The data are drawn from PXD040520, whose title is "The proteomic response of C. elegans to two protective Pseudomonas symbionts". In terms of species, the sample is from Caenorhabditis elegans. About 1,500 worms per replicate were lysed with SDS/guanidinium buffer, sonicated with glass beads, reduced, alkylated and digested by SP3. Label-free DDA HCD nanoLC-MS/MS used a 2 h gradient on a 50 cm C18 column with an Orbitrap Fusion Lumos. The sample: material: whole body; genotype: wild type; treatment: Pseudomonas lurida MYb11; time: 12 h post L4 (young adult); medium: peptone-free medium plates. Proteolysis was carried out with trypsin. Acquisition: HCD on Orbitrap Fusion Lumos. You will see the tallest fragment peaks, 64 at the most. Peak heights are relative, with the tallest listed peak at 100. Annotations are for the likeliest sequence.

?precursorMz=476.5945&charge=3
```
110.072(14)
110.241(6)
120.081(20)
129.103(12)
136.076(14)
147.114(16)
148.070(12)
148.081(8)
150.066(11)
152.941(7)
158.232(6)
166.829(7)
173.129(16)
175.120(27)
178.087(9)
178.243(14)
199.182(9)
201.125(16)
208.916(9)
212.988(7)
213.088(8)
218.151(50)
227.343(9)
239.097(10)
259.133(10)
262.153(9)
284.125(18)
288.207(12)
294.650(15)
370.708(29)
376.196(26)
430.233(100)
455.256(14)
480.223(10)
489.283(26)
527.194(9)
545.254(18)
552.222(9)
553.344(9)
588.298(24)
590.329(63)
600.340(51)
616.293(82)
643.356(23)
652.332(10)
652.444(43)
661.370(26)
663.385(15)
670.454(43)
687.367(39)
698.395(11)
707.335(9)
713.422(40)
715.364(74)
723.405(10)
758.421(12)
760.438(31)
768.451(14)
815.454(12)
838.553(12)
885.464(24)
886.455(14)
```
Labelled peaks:
mz,ion
147.114,y1 +K
218.151,y2 +A
430.233,y4 +PD
600.340,y6 +GI
713.422,y7 +I
545.254,b4
616.293,b5 +A
715.364,b6 +V
885.464,b8 +IG
129.103,y1-H2O
201.125,y2-NH3
588.298,a5
687.367,a6
284.125,PDA internal
Peptide call: IRDC(+57.02)AVIGIPDAK [firm, 99%]
Modifications: carbamidomethylation on C4
Molecular formula: C61H106N18O19S
Precursor mass error: +1.0 ppm
Matched intensity: 43%
Cleavages seen: 8 of 12
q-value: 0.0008
Species: Caenorhabditis elegans
Neutral mass: 1426.762 Da